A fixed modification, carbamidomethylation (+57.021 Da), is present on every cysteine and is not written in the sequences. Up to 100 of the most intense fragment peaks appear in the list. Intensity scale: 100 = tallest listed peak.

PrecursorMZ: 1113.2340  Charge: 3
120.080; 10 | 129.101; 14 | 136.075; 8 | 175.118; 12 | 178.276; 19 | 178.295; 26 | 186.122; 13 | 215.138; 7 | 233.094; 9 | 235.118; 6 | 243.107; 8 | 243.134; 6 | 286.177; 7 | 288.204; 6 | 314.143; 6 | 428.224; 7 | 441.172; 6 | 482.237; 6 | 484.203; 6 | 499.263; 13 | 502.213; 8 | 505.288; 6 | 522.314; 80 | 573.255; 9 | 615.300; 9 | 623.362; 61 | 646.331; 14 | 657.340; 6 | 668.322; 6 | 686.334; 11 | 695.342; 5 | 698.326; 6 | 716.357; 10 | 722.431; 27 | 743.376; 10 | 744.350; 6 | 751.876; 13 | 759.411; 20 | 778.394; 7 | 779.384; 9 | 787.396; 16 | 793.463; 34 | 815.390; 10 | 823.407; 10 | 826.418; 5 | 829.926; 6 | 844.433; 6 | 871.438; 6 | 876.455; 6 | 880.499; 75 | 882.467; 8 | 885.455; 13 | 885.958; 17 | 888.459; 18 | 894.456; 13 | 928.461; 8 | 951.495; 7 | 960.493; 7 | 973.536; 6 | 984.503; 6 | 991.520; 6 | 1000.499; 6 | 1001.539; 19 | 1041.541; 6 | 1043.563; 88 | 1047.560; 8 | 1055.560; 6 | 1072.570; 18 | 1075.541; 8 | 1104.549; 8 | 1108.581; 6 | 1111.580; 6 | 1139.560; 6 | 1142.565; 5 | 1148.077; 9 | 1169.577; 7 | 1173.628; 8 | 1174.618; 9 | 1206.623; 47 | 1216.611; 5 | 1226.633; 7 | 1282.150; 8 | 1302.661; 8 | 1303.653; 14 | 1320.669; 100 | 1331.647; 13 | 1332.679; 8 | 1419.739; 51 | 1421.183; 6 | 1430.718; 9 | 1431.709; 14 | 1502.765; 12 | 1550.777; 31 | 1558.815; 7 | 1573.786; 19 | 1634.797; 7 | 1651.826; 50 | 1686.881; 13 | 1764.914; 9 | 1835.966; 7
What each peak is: 175.118 (y1 +R) | 288.204 (y2 +L) | 522.314 (y4 +PH) | 623.362 (y5 +T) | 722.431 (y6 +V) | 793.463 (y7 +A) | 880.499 (y8 +S) | 1043.563 (y9 +Y) | 1206.623 (y10 +Y) | 1320.669 (y11 +N) | 1419.739 (y12 +V) | 1550.777 (y13 +M) | 1651.826 (y14 +T) | 826.418 (y14 2+) | 1764.914 (y15 +I) | 1835.966 (y16 +A) | 186.122 (b2 +GK) | 428.224 (b4 +NQ) | 499.263 (b5 +A) | 646.331 (b6 +F) | 759.411 (b7 +L) | 888.459 (b8 +E) | 1001.539 (b9 +L) | 1072.570 (b10 +A) | 1173.628 (b11 +T) | 1302.661 (b12 +E) | 1431.709 (b13 +E) | 716.357 (b13 2+) | 1502.765 (b14 +A) | 751.876 (b14 2+) | 1573.786 (b15 +A) | 787.396 (b15 2+) | 1686.881 (b16 +I) | 894.456 (b17 2+ +T) | 1148.077 (b21 2+) | 505.288 (y4-NH3) | 1303.653 (y11-NH3) | 1634.797 (y14-NH3) | 1216.611 (y22-H2O 2+) | 482.237 (b5-NH3) | 871.438 (b8-NH3) | 984.503 (b9-NH3) | 1055.560 (b10-NH3) | 778.394 (b15-H2O 2+) | 885.455 (b17-H2O 2+) | 885.958 (b17-NH3 2+) | 1000.499 (b19-H2O 2+) | 1139.560 (b21-NH3 2+) | 215.138 (int. IT) | 233.094 (int. TM) | 235.118 (int. PH) | 243.107 (int. NQ) | 243.134 (int. LE) | 286.177 (int. LAT) | 314.143 (int. NQA) | 120.080 (immonium F) | 136.075 (immonium Y)
Candidate: GKNQAFLELATEEAAITMVNYYSAVTPHLR 0.99
Modifications: none; Formula: C149H233N39O46S; Calculated monoisotopic mass: 3336.6813 Da; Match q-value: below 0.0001; Protein match: Polypyrimidine tract-binding protein 2 (Ptbp2, Q91Z31); Residues: 93-122

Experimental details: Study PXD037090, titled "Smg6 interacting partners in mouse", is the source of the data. The sample material stems from Mus musculus. The sample: material: chromatoid body from testis; genotype: control (Smg6 floxed, Ngn3-Cre negative); extract: DDX4 immunoprecipitation (chromatoid body isolation). The digestion used trypsin. Note that the data were acquired on LTQ Orbitrap Elite with HCD fragmentation.